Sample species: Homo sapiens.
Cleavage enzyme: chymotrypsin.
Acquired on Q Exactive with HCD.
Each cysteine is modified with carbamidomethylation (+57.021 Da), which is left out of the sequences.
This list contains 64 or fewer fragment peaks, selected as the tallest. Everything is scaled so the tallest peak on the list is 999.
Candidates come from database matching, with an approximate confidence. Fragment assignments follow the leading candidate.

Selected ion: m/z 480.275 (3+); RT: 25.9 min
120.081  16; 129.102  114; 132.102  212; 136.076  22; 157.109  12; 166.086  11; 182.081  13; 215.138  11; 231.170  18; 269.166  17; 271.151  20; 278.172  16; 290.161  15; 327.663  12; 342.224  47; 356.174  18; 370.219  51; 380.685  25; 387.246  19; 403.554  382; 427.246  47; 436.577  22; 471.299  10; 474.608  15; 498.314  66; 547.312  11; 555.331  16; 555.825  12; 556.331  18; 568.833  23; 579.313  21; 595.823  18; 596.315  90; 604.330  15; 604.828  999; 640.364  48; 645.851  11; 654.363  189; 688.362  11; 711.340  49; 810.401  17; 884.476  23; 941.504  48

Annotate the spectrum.
y1 +L = 132.10 | y2 +V = 231.17 | y6 = 688.36 | y8 +PV = 884.48 | y9 +G = 941.50 | b2 +RN = 271.15 | b3 +V = 370.22 | b4 +K = 498.31 | b5 +G = 555.33 | b5^2+ = 278.17 | b10^2+ = 547.31 | b11^2+ +D = 604.83 | b12^2+ +V = 654.36 | b5-H2O^2+ = 269.17 | b11-H2O^2+ = 595.82 | b11-NH3^2+ = 596.32 | b12-NH3^2+ = 645.85 | a3 = 342.22

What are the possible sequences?
RNVKGPVREGDVL - confident

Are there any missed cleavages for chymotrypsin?
Missed sites: 0.

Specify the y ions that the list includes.
y1, y2, y6, y8 and y9.